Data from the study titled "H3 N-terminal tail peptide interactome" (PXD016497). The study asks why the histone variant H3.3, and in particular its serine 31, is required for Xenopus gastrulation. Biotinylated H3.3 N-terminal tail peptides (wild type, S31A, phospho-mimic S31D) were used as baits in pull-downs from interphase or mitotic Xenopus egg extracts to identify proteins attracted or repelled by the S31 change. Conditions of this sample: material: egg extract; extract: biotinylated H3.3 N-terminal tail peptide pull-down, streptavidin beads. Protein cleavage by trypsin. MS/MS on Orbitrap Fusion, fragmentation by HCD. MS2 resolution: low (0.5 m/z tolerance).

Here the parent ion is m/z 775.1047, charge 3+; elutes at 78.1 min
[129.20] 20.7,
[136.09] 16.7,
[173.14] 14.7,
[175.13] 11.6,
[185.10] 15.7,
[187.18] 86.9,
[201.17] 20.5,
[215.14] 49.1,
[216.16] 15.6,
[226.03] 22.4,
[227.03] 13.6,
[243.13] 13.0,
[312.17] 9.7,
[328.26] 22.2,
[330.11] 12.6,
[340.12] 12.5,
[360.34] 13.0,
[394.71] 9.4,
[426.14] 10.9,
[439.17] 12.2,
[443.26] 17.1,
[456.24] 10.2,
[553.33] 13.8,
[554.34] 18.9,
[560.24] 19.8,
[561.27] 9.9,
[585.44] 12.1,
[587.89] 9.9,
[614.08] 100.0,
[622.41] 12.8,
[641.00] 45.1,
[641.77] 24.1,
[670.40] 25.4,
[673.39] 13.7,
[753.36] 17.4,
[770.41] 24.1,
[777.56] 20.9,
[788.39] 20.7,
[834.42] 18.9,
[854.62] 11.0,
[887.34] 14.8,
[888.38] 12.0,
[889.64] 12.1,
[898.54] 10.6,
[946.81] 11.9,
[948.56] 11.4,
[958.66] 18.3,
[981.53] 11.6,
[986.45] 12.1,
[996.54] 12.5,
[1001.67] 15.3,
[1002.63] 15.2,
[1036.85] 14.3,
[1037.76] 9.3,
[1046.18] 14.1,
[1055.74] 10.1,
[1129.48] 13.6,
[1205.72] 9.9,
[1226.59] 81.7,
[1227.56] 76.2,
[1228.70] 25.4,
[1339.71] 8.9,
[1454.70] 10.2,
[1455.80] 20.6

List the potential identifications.
TILSNQIVDIPQNVDISLKGR
How sure: very high

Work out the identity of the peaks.
175.13  y1
360.34  y3
560.24  y5
673.39  y6
788.39  y7
394.71  y7++
887.34  y8
1001.67  y9
1129.48  y10
1226.59  y11
614.08  y11++
1339.71  y12
670.40  y12++
1454.70  y13
777.56  y14++
834.42  y15++
215.14  b2
328.26  b3
770.41  b7
456.24  y4-NH3
753.36  b7-NH3
187.18  a2
1227.56  y11 isotope

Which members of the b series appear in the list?
b2, b3 and b7.

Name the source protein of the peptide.
Large ribosomal subunit protein uL6 (XELAEV_18005217mg, A0A974I2F7), residues 16 to 36; number of other genes with the same peptide: 1.

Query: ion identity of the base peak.
For m/z 614.08, the assignment is y11++: the last 11 residues (PQNVDISLKGR), charge 2+.

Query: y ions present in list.
y1, y3, y5, y6, y7, y8, y9, y10, y11, y12, y13, y14 and y15.